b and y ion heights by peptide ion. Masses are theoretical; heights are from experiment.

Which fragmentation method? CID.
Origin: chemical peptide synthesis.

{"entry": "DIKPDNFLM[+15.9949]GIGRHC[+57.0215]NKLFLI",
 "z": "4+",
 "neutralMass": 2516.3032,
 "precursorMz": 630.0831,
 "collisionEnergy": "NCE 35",
 "peak_list": [[179.11, 0.01, "b3 2+"], [229.12, 0.02, "b2"], [245.19, 0.02, "y2"], [285.15, 0.01, "b5 2+"], [317.22, 0.01, "y5 2+"], [342.17, 0.01, "b6 2+"], [357.21, 0.01, "b3"], [374.24, 0.01, "y6 2+"], [392.25, 0.01, "y3"], [415.71, 0.04, "b7 2+"], [419.90, 0.01, "y10 3+"], [454.26, 0.01, "y7 2+"], [454.27, 0.01, "b4"], [457.60, 0.02, "y11 3+"], [472.25, 0.04, "b8 2+"], [476.60, 0.02, "y12 3+"], [505.34, 0.02, "y4"], [537.61, 0.04, "b14 3+"], [545.77, 0.02, "b9 2+"], [563.31, 0.17, "y14 3+"], [569.29, 0.04, "b5"], [574.28, 0.10, "b10 2+"], [590.95, 0.08, "b15 3+"], [600.84, 0.02, "y9 2+"], [612.33, 0.15, "y15 3+"], [628.97, 0.01, "b16 3+"], [629.35, 0.01, "y10 2+"], [633.43, 0.01, "y5"], [650.35, 0.04, "y16 3+"], [659.33, 0.01, "b12 2+"], [671.66, 0.03, "b17 3+"], [683.34, 0.11, "b6"], [685.89, 0.05, "y11 2+"], [688.69, 0.01, "y17 3+"], [709.36, 0.05, "b18 3+"], [714.40, 0.61, "y12 2+"], [737.38, 0.02, "b13 2+"], [747.48, 0.03, "y6"], [758.38, 0.12, "b19 3+"], [763.74, 0.12, "y19 3+"], [787.92, 1.00, "y13 2+"], [801.43, 0.01, "y20 3+"], [805.91, 0.02, "b14 2+"], [830.40, 0.27, "b7"], [844.46, 0.13, "y14 2+"], [907.51, 0.01, "y7"], [917.99, 0.01, "y15 2+"], [943.49, 0.05, "b8"], [975.02, 0.01, "y16 2+"], [1006.99, 0.01, "b17 2+"], [1032.53, 0.01, "y17 2+"], [1044.57, 0.01, "y8"], [1063.54, 0.01, "b18 2+"], [1081.06, 0.01, "y18 2+"], [1090.52, 0.01, "b9"], [1147.55, 0.01, "b10"], [1257.69, 0.01, "y10"], [1260.63, 0.01, "b11"]]}

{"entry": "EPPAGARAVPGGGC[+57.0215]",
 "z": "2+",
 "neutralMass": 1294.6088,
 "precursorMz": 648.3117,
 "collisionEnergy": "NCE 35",
 "peak_list": [[227.10, 0.01, "b2"], [236.07, 0.01, "y2"], [293.09, 0.01, "y3"], [324.16, 0.01, "b3"], [340.18, 0.01, "b7 2+"], [350.11, 0.01, "y4"], [395.19, 0.01, "b4"], [447.17, 1.00, "y5"], [451.22, 0.01, "y10 2+"], [452.21, 0.01, "b5"], [473.76, 0.01, "b10 2+"], [502.27, 0.01, "b11 2+"], [523.25, 0.01, "b6"], [535.26, 0.06, "y12 2+"], [546.23, 0.02, "y6"], [559.29, 0.01, "b13 2+"], [583.79, 0.01, "y13 2+"], [617.27, 0.01, "y7"], [679.35, 0.01, "b7"], [750.39, 0.01, "b8"], [773.37, 0.01, "y8"], [844.41, 0.01, "y9"], [849.46, 0.20, "b9"], [901.43, 0.02, "y10"], [946.51, 0.01, "b10"], [972.47, 0.01, "y11"], [1003.53, 0.01, "b11"], [1060.55, 0.01, "b12"], [1069.52, 0.02, "y12"], [1117.57, 0.01, "b13"], [1166.57, 0.01, "y13"]]}

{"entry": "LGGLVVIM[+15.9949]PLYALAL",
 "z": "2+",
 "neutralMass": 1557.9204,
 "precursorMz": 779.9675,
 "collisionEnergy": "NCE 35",
 "peak_list": [[228.13, 0.01, "b3"], [316.22, 0.08, "y3"], [341.22, 0.04, "b4"], [387.26, 0.07, "y4"], [440.29, 0.26, "b5"], [539.36, 0.30, "b6"], [550.32, 0.28, "y5"], [652.44, 0.62, "b7"], [663.41, 0.25, "y6"], [760.46, 1.00, "y7"], [799.47, 0.28, "b8"], [896.53, 0.02, "b9"], [907.50, 0.23, "y8"], [1009.61, 0.06, "b10"], [1020.58, 0.09, "y9"], [1119.65, 0.09, "y10"], [1172.67, 0.13, "b11"], [1218.72, 0.07, "y11"], [1243.71, 0.30, "b12"], [1331.80, 0.07, "y12"], [1356.80, 0.11, "b13"], [1427.83, 0.04, "b14"], [1445.84, 0.02, "y14"]]}

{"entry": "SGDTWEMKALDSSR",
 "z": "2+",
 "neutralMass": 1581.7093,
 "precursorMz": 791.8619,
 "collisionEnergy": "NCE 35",
 "peak_list": [[260.09, 0.05, "b3"], [262.15, 0.02, "y2"], [349.18, 0.64, "y3"], [361.14, 0.07, "b4"], [454.24, 0.03, "y8 2+"], [464.21, 0.21, "y4"], [468.20, 0.02, "b8 2+"], [547.21, 0.07, "b5"], [560.26, 0.02, "b10 2+"], [577.29, 0.36, "y5"], [611.80, 0.13, "y10 2+"], [648.33, 1.00, "y6"], [661.29, 0.02, "b12 2+"], [676.26, 0.14, "b6"], [719.84, 0.16, "y12 2+"], [748.35, 0.07, "y13 2+"], [776.43, 0.63, "y7"], [807.30, 0.10, "b7"], [907.47, 0.81, "y8"], [935.39, 0.09, "b8"], [1006.43, 0.20, "b9"], [1036.51, 0.69, "y9"], [1119.51, 0.12, "b10"], [1222.59, 0.16, "y10"], [1234.54, 0.48, "b11"], [1321.57, 0.01, "b12"], [1323.64, 0.01, "y11"], [1408.60, 0.02, "b13"], [1438.66, 0.01, "y12"], [1495.68, 0.01, "y13"]]}

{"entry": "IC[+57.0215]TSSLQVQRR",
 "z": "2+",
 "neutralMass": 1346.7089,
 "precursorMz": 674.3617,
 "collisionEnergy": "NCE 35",
 "peak_list": [[274.12, 0.42, "b2"], [331.22, 0.12, "y2"], [343.71, 0.05, "y5 2+"], [375.17, 0.13, "b3"], [400.25, 0.20, "y6 2+"], [443.76, 0.31, "y7 2+"], [459.28, 0.11, "y3"], [462.20, 0.03, "b4"], [487.28, 0.35, "y8 2+"], [537.80, 0.80, "y9 2+"], [549.23, 0.08, "b5"], [558.35, 0.14, "y4"], [587.31, 0.10, "b10 2+"], [617.82, 0.51, "y10 2+"], [662.32, 0.07, "b6"], [686.41, 0.10, "y5"], [790.38, 0.07, "b7"], [799.49, 0.10, "y6"], [886.52, 0.10, "y7"], [889.44, 0.10, "b8"], [973.55, 0.10, "y8"], [1017.50, 0.04, "b9"], [1074.60, 0.38, "y9"], [1173.60, 1.00, "b10"], [1234.63, 0.02, "y10"]]}

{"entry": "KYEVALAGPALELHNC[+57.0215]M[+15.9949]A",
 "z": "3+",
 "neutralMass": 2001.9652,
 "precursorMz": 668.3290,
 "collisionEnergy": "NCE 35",
 "peak_list": [[211.11, 0.01, "b3 2+"], [237.09, 0.07, "y2"], [292.17, 0.01, "b2"], [296.16, 0.01, "b5 2+"], [352.70, 0.01, "b6 2+"], [381.16, 0.01, "y6 2+"], [388.22, 0.05, "b7 2+"], [397.12, 0.06, "y3"], [416.73, 0.07, "b8 2+"], [421.21, 0.01, "b3"], [445.68, 0.02, "y7 2+"], [465.26, 0.04, "b9 2+"], [500.78, 0.15, "b10 2+"], [502.22, 0.05, "y8 2+"], [511.16, 0.09, "y4"], [520.28, 0.05, "b4"], [557.32, 0.17, "b11 2+"], [586.27, 0.30, "y10 2+"], [591.31, 0.10, "b5"], [614.78, 0.21, "y11 2+"], [621.84, 0.15, "b12 2+"], [648.22, 0.26, "y5"], [650.29, 0.36, "y12 2+"], [678.38, 0.08, "b13 2+"], [704.40, 0.12, "b6"], [706.84, 0.03, "y13 2+"], [742.36, 0.02, "y14 2+"], [746.91, 0.36, "b14 2+"], [761.31, 0.21, "y6"], [775.43, 0.16, "b7"], [791.89, 0.02, "y15 2+"], [803.93, 0.40, "b15 2+"], [832.46, 0.25, "b8"], [856.41, 0.02, "y16 2+"], [883.95, 1.00, "b16 2+"], [890.35, 0.27, "y7"], [929.51, 0.05, "b9"], [937.94, 0.09, "y17 2+"], [957.47, 0.24, "b17 2+"], [1000.55, 0.12, "b10"], [1003.43, 0.10, "y8"], [1074.47, 0.02, "y9"], [1113.63, 0.02, "b11"], [1171.52, 0.02, "y10"], [1228.54, 0.01, "y11"], [1242.67, 0.01, "b12"], [1299.58, 0.01, "y12"], [1355.76, 0.01, "b13"]]}

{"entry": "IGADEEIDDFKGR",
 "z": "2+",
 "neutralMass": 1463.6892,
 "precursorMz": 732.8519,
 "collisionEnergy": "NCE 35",
 "peak_list": [[232.14, 0.10, "y2"], [242.15, 0.01, "b3"], [357.18, 0.21, "b4"], [360.24, 0.13, "y3"], [369.18, 0.02, "y6 2+"], [425.72, 0.04, "y7 2+"], [486.22, 0.09, "b5"], [490.25, 0.06, "y8 2+"], [507.30, 1.00, "y4"], [554.77, 0.12, "y9 2+"], [612.28, 0.33, "y10 2+"], [615.26, 0.26, "b6"], [617.29, 0.04, "b11 2+"], [622.33, 0.81, "y5"], [647.80, 0.49, "y11 2+"], [676.31, 0.45, "y12 2+"], [737.36, 0.08, "y6"], [843.37, 0.31, "b8"], [850.44, 0.74, "y7"], [958.40, 0.27, "b9"], [979.48, 0.52, "y8"], [1105.47, 0.09, "b10"], [1108.53, 0.39, "y9"], [1223.55, 0.11, "y10"], [1233.56, 0.10, "b11"], [1290.58, 0.03, "b12"], [1294.59, 0.03, "y11"], [1351.61, 0.02, "y12"]]}

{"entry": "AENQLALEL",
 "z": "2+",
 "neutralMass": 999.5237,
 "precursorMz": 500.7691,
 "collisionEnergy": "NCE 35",
 "peak_list": [[201.09, 0.10, "b2"], [261.14, 0.30, "y2"], [315.13, 0.21, "b3"], [374.23, 0.80, "y3"], [443.19, 0.21, "b4"], [445.27, 0.35, "y4"], [556.27, 0.59, "b5"], [558.35, 0.11, "y5"], [627.31, 1.00, "b6"], [686.41, 0.03, "y6"], [740.39, 0.66, "b7"], [800.45, 0.04, "y7"], [869.44, 0.82, "b8"]]}

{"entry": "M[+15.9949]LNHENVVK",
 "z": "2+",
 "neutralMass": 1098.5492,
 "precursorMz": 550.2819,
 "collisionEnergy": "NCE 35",
 "peak_list": [[230.15, 0.01, "y4 2+"], [246.18, 0.19, "y2"], [261.13, 0.13, "b2"], [321.14, 0.01, "b5 2+"], [345.25, 0.08, "y3"], [363.20, 0.05, "y6 2+"], [375.17, 0.07, "b3"], [378.16, 0.09, "b6 2+"], [420.22, 0.32, "y7 2+"], [427.69, 0.14, "b7 2+"], [459.29, 0.23, "y4"], [476.76, 0.10, "y8 2+"], [477.23, 0.10, "b8 2+"], [512.23, 0.12, "b4"], [588.34, 0.25, "y5"], [641.27, 0.17, "b5"], [725.39, 0.42, "y6"], [755.31, 0.15, "b6"], [839.44, 0.48, "y7"], [854.38, 0.95, "b7"], [952.52, 0.06, "y8"], [953.45, 1.00, "b8"]]}